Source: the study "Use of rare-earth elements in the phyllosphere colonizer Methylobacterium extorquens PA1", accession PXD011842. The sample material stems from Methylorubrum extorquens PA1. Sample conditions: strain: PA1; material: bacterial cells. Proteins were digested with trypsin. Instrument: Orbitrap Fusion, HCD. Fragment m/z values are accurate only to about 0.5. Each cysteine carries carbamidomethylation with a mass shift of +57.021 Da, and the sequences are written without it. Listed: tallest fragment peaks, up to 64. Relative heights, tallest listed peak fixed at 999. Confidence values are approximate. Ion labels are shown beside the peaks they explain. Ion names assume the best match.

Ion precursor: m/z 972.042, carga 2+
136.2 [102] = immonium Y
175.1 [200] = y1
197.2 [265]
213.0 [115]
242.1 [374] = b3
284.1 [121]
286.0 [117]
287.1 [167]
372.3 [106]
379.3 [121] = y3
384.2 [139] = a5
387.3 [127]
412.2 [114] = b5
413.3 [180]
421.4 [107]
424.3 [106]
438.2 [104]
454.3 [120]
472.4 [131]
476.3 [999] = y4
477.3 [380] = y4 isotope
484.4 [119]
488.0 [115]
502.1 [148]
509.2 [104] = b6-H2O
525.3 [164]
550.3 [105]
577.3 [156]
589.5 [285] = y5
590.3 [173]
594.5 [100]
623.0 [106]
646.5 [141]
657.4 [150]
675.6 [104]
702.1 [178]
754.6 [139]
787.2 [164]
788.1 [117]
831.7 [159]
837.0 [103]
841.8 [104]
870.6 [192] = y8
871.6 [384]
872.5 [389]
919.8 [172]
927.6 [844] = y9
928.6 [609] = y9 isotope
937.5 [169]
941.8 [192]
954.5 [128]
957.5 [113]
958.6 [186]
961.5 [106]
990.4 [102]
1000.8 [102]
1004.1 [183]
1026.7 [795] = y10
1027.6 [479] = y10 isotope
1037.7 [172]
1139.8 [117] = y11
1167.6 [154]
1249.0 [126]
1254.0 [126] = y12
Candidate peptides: {"AAVLGDYNIVGPALLPGFR": "99%"}
Modified residues: none; Molecular formula: C91H143N23O24; Monoisotopic mass: 1942.0676 Da; Explained intensity: 46%; Bonds covered: 11 of 18; Observed mass: 1942.069 Da